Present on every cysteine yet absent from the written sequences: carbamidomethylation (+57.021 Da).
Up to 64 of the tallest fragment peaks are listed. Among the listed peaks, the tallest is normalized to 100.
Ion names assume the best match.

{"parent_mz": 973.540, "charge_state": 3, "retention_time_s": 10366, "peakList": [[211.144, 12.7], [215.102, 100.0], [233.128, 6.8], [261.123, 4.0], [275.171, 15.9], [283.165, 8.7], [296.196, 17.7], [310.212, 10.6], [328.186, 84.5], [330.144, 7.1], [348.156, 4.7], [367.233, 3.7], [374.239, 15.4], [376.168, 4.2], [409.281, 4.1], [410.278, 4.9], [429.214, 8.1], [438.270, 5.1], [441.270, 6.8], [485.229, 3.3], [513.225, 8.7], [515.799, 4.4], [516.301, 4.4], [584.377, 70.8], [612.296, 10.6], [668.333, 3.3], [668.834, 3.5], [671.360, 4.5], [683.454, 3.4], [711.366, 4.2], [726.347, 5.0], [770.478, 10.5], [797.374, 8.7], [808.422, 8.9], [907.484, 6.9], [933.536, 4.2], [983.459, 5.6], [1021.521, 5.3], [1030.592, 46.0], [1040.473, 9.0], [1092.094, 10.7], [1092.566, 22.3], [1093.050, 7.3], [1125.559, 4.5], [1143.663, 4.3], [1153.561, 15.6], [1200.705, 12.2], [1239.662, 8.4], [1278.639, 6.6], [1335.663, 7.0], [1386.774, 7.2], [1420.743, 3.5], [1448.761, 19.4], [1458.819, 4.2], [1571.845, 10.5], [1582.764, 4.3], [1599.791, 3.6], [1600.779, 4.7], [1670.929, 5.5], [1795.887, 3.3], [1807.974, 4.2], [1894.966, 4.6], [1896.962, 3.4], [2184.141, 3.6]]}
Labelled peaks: internal-LP 211.14, b2 215.10, internal-PY-CO 233.13, internal-PY 261.12, y3 275.17, internal-PVV 296.20, internal-LPV 310.21, b3 328.19, internal-PYS-H2O 330.14, internal-PYS 348.16, internal-PLVG 367.23, y4 374.24, internal-PMF 376.17, internal-LPVV 409.28, internal-PLVGA 438.27, b4 441.27, internal-PMFH 513.23, y10^2+ 515.80, y10^2+ 13C 516.30, y6 584.38, internal-PMFHV 612.30, internal-PVVPMF 671.36, y7 683.45, y8 770.48, y9 933.54, y10 1030.59, y20^2+ 1092.09, y11 1143.66, y12 1200.71, y23^2+ 1239.66, y13 1386.77, y15 1571.85, y16 1670.93, y17 1807.97
Interpretation: DVILPVVPMFHVNAWGLPYSVPLVGAK
Match probability: 99%
Alternatives: none in contention
Chemical formula: C141H216N32O33S | Calculated monoisotopic mass: 2917.5928 Da | Matched intensity: 72% | Backbone bonds with an ion: 17 of 26 | Source protein: Acyl-CoA synthetase (AMP-forming)/AMP-acid ligase II (Rmet_1863, Q1LM84) | Location: 216-242 | Protein's organism: Cupriavidus metallidurans | Residues whose order the peaks leave open: D1-V2, P5-V7, P8-F10, N13-A14, P22-L23, G25-K27

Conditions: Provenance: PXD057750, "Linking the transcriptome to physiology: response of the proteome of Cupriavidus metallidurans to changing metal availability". organism=Cupriavidus metallidurans CH34. Experimental condition: medium: Tris-buffered mineral salt medium with sodium gluconate. The digestion used trypsin. The spectra come from Orbitrap Exploris 480, and fragmentation was by HCD.